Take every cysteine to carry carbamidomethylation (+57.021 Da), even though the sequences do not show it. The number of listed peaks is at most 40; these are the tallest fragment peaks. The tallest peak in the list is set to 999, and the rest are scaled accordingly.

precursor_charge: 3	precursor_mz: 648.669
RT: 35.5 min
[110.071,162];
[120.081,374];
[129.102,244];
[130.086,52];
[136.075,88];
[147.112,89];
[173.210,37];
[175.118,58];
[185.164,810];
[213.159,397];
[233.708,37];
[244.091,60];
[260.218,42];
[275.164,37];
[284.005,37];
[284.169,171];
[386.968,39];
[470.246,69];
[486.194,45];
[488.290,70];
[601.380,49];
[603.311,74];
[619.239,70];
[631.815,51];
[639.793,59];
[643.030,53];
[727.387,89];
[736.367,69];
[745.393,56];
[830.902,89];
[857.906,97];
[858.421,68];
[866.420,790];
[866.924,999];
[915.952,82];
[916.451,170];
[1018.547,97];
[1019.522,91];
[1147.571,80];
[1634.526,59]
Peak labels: 147.112 y(1); 284.169 y(2); 470.246 y(3); 727.387 y(6); 1018.547 y(8); 1147.571 y(9); 830.902 y(14)++; 866.420 y(15)++; 915.952 y(16)++; 213.159 b(2); 129.102 y(1)-H2O; 130.086 y(1)-NH3; 736.367 y(12)-NH3++; 857.906 y(15)-NH3++; 185.164 a(2); 244.091 internal DQ; 110.071 imm(H); 136.075 imm(Y); 866.924 y(15)++ 13C; 916.451 y(16)++ 13C
Best hit: IVAGDQNVEYKGTVWHK
Match confidence: secure
Alternatives: none
Formula: C88H134N24O26
Bond coverage: 9 of 16
Protein match: Four and a half LIM domains protein 1 (FHL1, Q13642)
Organism: Homo sapiens

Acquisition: Source organism: Homo sapiens. Fragmentation = HCD.